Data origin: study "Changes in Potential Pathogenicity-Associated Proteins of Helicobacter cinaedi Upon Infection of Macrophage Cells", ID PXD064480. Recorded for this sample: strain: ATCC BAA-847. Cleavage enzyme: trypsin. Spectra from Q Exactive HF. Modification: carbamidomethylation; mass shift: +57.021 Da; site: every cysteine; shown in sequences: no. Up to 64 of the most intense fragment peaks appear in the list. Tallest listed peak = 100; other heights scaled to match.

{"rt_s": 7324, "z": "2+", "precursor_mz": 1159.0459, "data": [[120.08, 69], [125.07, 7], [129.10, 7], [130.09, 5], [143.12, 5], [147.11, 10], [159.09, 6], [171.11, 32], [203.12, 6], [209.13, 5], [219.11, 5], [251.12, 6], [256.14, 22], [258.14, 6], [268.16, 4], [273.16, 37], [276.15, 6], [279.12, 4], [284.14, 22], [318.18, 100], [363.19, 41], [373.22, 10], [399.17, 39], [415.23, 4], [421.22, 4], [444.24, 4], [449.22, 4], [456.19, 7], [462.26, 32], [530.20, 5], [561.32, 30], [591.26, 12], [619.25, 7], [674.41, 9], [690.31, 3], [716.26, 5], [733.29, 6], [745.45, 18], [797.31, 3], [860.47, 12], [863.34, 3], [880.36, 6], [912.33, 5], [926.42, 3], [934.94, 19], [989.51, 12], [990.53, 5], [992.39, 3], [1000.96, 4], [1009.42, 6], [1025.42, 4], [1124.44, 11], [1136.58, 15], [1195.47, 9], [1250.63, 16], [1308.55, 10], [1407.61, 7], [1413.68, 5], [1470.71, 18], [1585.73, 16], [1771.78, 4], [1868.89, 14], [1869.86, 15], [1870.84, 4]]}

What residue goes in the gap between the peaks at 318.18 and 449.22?
gap=131.04; residue=methionine (M); residue mass=131.04

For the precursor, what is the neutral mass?
The neutral mass is 2316.077 Da, from (m/z − 1.00728) × 2.

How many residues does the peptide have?
Its length is 20 residues.

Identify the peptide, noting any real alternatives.
1. VAFMPWN[Deamidated]GYNFEDAIVVSEK, near certain

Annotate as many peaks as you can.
[(120.08, "imm. F"), (129.10, "y1-H2O"), (130.09, "y1-NH3"), (143.12, "a2"), (147.11, "y1"), (159.09, "imm. W"), (171.11, "b2"), (219.11, "internal AF"), (251.12, "internal FM-CO"), (256.14, "internal PW-CO"), (258.14, "y2-H2O"), (276.15, "y2"), (279.12, "internal FM"), (284.14, "internal PW"), (318.18, "b3"), (363.19, "y3"), (399.17, "internal PWN[Deamidated]"), (421.22, "a4"), (444.24, "y4-H2O"), (449.22, "b4"), (456.19, "internal PWN[Deamidated]G"), (462.26, "y4"), (530.20, "internal MPWN[Deamidated]"), (561.32, "y5"), (619.25, "internal PWN[Deamidated]GY"), (674.41, "y6"), (733.29, "internal PWN[Deamidated]GYN"), (745.45, "y7"), (860.47, "y8"), (926.42, "y16-NH3++"), (934.94, "y16++"), (989.51, "y9"), (1136.58, "y10"), (1250.63, "y11"), (1413.68, "y12"), (1470.71, "y13"), (1585.73, "y14")]

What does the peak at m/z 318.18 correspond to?
The signal at m/z 318.18 corresponds to b3, namely the first 3 residues (VAF), charge 1+.

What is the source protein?
Multifunctional fusion protein (rpoB, A0ABN0B7Z4), residues 813 to 832.